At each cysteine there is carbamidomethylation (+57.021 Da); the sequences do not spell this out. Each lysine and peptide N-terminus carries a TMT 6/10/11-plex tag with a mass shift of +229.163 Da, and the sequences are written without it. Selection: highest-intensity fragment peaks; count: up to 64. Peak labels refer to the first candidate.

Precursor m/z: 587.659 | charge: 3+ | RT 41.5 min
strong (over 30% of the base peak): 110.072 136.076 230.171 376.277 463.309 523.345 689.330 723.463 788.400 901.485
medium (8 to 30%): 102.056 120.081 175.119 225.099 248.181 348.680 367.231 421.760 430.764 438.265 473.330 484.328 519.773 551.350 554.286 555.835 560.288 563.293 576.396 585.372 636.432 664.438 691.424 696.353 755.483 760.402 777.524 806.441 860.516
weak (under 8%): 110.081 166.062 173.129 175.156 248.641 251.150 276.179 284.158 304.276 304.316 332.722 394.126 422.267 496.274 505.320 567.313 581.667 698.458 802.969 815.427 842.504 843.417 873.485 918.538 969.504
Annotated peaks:
y(1) +R: 175.119
y(4) +PLV: 484.328
y(5) +T: 585.372
y(6) +I: 698.458
y(7) +G: 755.483
y(8) +Y: 918.538
b(1) +H: 367.231
b(2) +E: 496.274
b(2)(2+): 248.641
b(3) +A: 567.313
b(3)(2+): 284.158
b(4) +E: 696.353
b(4)(2+): 348.680
b(5) +F: 843.417
a(5): 815.427
imm. E: 102.056
imm. H: 110.072
imm. F: 120.081
imm. Y: 136.076
tag ion: 230.171
Possible sequences:
* HEAEFYGITPLVR: 0.99
Elemental formula: C79[13C]4H126N19[15N]O22 | Theoretical neutral mass: 1759.9460 Da | Backbone bonds with an ion: 10 of 12 | Taxon: Rattus norvegicus | Order not fixed by the main ion series: P10-V12

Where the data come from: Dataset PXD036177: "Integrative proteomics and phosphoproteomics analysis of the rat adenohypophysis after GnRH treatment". Source species: Rattus norvegicus. Conditions of this sample: material: adenohypophysis; multiplexed conditions: negative control and GnRH (gonadorelin) treated. Cleavage enzyme: trypsin. For these measurements the instrument was Q Exactive HF and fragmentation was done by HCD.